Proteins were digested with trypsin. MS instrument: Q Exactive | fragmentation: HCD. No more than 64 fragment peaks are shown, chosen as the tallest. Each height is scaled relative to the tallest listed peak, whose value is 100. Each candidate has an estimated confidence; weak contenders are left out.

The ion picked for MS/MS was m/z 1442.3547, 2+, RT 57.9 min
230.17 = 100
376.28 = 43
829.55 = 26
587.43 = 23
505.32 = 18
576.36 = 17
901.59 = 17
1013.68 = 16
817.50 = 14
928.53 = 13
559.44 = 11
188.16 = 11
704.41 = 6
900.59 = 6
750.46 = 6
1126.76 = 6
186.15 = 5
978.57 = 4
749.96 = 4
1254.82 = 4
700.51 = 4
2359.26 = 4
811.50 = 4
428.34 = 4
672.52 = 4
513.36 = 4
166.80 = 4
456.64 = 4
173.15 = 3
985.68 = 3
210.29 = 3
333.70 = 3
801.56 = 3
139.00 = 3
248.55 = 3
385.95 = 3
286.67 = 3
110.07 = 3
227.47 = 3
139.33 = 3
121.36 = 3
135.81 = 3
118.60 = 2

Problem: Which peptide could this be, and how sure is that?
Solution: [TMT6plex]-K[TMT6plex]LEALLQGGEVEEVILQAEK[TMT6plex], confident, 99%

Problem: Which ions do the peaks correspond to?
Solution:
tag ion: 230.17
y1: 376.28
y2: 505.32
a1: 559.44
y3: 576.36
b1: 587.43
a2: 672.52
b2: 700.51
y4: 704.41
a3: 801.56
y5: 817.50
b3: 829.55
b4: 900.59
a5: 985.68
b5: 1013.68
b6: 1126.76
b7: 1254.82